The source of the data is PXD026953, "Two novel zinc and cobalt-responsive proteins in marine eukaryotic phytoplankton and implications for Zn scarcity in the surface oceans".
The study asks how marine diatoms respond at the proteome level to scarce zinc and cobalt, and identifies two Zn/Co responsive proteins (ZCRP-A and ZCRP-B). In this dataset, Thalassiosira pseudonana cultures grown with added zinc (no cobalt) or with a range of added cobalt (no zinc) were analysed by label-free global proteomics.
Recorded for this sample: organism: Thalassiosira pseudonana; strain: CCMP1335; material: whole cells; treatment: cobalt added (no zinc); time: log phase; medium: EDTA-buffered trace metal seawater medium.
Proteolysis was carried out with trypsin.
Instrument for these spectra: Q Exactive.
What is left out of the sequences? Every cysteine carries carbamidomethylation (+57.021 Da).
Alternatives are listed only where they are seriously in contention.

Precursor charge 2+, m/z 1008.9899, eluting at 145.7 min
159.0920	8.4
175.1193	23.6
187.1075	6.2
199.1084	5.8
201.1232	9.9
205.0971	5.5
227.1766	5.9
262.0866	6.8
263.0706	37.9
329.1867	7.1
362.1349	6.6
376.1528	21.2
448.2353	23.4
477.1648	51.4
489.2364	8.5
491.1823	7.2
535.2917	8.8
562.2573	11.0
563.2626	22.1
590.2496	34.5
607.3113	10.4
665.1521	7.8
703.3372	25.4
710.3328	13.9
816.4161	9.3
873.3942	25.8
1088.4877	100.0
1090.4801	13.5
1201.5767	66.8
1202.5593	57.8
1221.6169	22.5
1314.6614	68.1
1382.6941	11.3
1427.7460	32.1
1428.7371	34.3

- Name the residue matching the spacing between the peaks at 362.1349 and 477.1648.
  A residue mass of 115.0269, that of aspartate (D), matches the observed gap of 115.0299.

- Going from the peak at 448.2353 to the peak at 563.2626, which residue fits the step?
  Observed difference: 115.0273. Matching residue: aspartate (D). Residue mass: 115.0269.

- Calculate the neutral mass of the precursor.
  2015.965 Da. Working: subtract the proton mass 1.00728 from the m/z, then multiply by 2.

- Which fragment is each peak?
  175.12 is y1; 448.24 is y3; 563.26 is y4; 710.33 is y5; 873.39 is y6; 1088.49 is y8; 1201.58 is y9; 1314.66 is y10; 1427.75 is y11; 362.13 is b3; 477.16 is b4; 590.25 is b5; 703.34 is b6; 816.42 is b7; 187.11 is a2; 562.26 is a5; 201.12 is int LS; 227.18 is int LL; 263.07 is int M[+15.9949]D; 376.15 is int M[+15.9949]DL; 489.24 is int M[+15.9949]DLL; 1428.74 is y11+i

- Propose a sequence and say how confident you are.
  DVM[+15.9949]DLLLLSQYFDCIR (prob. 0.98)

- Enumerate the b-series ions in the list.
  b3, b4, b5, b6 and b7.

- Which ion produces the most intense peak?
  At m/z 1088.4877 the ion is y8, which denotes the last 8 residues (SQYFDCIR), charge 1+.

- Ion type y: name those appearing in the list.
  y1, y3, y4, y5, y6, y8, y9, y10 and y11.

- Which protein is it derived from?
  Band 7 domain-containing protein (THAPSDRAFT_268160, B8BTC7, Thalassiosira pseudonana), residues 230 to 245.